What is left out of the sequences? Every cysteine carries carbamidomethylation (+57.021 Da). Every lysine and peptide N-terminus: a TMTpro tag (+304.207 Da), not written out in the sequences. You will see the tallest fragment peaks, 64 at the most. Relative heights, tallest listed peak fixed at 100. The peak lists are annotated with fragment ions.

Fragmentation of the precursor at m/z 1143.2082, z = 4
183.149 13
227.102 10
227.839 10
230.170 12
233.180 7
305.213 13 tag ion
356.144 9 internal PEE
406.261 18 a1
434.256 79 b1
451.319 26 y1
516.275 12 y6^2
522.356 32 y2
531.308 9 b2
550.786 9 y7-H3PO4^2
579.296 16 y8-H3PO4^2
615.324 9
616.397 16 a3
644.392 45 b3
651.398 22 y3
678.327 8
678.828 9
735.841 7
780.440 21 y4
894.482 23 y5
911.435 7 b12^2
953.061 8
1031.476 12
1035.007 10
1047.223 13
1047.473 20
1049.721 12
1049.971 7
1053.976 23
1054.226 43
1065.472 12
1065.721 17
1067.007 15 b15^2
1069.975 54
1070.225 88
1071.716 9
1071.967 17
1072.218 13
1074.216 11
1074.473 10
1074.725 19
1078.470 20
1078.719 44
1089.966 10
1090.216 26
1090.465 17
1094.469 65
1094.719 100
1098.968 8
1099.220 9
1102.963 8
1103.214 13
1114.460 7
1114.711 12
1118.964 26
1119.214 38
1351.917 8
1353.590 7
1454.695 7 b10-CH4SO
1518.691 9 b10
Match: EPIPEEQEM(ox)DFRPVDEGEECS(ph)DS(ph)EGS(ph)HNEEAK (confidence 80%)
Precursor neutral mass: 4568.804 Da

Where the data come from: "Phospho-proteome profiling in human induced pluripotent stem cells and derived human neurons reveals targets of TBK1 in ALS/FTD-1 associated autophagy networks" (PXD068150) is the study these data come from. Sample source (organism): Homo sapiens. Sample conditions: method: TMTpro 18-plex, Orbitrap HCD MS2. Proteolytic enzyme: trypsin. Which fragmentation method? HCD.